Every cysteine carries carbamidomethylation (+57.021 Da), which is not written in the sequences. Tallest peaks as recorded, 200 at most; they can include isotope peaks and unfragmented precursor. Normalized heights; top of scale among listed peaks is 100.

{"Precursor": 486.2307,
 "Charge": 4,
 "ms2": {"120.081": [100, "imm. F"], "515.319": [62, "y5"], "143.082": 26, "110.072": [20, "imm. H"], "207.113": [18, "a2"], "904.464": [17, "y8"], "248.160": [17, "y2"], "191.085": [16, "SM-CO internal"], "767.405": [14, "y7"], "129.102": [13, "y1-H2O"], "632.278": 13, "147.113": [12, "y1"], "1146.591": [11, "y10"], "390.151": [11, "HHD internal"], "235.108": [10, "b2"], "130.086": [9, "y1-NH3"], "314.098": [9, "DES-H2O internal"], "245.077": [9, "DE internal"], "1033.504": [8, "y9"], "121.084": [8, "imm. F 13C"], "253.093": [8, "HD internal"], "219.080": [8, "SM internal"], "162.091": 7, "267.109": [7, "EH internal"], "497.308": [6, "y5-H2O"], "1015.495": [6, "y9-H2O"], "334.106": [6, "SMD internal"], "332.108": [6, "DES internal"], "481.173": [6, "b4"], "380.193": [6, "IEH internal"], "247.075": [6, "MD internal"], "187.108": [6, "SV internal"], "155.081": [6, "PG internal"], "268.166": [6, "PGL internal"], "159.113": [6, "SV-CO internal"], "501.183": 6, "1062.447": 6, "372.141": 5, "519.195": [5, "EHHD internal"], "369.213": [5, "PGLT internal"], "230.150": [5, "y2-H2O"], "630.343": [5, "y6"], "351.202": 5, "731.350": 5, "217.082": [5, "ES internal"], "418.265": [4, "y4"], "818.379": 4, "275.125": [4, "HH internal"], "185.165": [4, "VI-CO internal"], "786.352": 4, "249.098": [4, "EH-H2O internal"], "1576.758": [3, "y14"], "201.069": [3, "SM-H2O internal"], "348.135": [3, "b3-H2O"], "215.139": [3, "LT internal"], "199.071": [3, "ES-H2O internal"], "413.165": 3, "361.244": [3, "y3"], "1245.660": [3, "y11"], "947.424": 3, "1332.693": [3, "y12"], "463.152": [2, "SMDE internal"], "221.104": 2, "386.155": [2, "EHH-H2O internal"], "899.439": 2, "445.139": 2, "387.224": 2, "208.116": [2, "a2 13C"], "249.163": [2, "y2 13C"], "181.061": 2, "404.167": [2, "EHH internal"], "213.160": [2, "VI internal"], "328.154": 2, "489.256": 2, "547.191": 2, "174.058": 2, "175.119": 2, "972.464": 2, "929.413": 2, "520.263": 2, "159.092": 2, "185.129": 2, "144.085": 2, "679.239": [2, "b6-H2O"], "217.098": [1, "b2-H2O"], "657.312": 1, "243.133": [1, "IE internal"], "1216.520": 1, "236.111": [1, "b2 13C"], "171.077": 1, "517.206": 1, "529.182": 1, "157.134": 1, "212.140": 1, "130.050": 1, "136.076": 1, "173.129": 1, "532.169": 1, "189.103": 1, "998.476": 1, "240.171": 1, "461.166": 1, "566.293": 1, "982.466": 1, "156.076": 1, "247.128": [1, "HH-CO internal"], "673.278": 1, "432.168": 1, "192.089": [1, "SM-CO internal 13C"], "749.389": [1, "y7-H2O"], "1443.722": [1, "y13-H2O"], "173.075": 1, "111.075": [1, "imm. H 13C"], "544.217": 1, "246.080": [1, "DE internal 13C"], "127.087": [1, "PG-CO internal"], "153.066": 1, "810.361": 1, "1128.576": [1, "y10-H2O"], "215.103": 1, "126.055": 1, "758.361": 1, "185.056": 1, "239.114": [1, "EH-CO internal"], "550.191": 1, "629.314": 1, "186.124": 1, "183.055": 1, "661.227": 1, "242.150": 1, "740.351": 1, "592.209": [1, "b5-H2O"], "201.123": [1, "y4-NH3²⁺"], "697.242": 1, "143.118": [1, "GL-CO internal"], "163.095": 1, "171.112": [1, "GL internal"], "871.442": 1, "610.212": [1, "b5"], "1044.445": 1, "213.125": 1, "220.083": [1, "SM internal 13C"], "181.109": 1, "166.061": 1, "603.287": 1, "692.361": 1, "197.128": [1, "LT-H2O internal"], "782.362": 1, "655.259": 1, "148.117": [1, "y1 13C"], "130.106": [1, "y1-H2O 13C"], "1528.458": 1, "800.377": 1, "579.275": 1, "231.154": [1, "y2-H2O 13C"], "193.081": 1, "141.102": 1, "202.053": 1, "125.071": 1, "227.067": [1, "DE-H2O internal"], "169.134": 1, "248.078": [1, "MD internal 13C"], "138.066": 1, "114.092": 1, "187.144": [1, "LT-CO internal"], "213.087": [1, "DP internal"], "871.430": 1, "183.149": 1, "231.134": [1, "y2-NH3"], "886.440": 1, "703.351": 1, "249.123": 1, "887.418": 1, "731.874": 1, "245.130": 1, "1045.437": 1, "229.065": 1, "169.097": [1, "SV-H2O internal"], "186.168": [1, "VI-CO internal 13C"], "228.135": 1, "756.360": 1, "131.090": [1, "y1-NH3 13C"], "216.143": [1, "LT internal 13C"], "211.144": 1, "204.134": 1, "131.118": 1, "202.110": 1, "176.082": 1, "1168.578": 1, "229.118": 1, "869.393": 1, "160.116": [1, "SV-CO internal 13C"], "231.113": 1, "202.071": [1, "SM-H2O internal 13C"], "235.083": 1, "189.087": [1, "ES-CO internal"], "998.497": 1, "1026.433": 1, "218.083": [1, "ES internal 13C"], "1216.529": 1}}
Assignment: FSMDESVIEHHDPGLTK
Assignment confidence: very strong, 99%
Modified residues: none | Elemental formula: C84H128N22O29S | Monoisotopic mass: 1940.8938 Da | Precursor mass error: -0.1 ppm | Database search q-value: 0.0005 | Neutral mass: 1940.894 Da

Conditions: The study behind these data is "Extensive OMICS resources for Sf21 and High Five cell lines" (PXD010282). Species in the dataset: Spodoptera frugiperda and Trichoplusia ni. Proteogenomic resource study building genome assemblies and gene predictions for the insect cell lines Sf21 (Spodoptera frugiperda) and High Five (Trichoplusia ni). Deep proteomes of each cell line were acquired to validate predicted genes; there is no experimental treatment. The sample: strain: Sf21; material: cells; extract: tryptic peptides, high pH reversed-phase prefractionated; method: MaxQuant Andromeda peak list, HCD FTMS. Proteins were cut into peptides with trypsin. Processing: isotope clusters collapsed and converted to charge 1; other peaks left as measured.